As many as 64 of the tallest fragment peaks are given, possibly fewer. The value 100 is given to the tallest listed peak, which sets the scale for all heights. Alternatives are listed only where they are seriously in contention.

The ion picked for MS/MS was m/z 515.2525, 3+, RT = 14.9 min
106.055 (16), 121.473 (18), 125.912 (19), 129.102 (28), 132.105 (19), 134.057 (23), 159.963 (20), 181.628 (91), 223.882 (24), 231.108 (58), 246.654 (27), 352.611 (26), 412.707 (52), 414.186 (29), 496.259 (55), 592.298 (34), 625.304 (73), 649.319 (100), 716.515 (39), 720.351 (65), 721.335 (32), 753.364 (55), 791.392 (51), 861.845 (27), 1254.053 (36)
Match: RQGPGEQAAGSASEAK (confidence 90%)
PTMs: none; Precursor error: -1.9 ppm; Intensity explained: 50%; Backbone bonds with an ion: 6 of 15; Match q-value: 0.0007; Neutral mass: 1542.736 Da
Ion assignments: 129.102 = y1-H2O, 412.707 = b8++, 496.259 = b5, 592.298 = y6, 625.304 = b6, 649.319 = y7, 720.351 = y8, 753.364 = b7, 791.392 = y9

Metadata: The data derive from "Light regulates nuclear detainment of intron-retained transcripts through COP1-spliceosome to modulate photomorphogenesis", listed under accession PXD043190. This one is from Arabidopsis thaliana. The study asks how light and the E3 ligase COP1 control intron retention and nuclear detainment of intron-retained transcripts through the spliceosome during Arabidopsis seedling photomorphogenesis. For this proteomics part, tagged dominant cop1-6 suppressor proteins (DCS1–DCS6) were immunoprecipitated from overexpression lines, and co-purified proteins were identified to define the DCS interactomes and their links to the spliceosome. Sample details: genotype: DCS2 overexpression (YFP tag); treatment: immunoprecipitation bait DCS2 (YFP tag). Digested with trypsin. Instrument and fragmentation method: Orbitrap Fusion, HCD.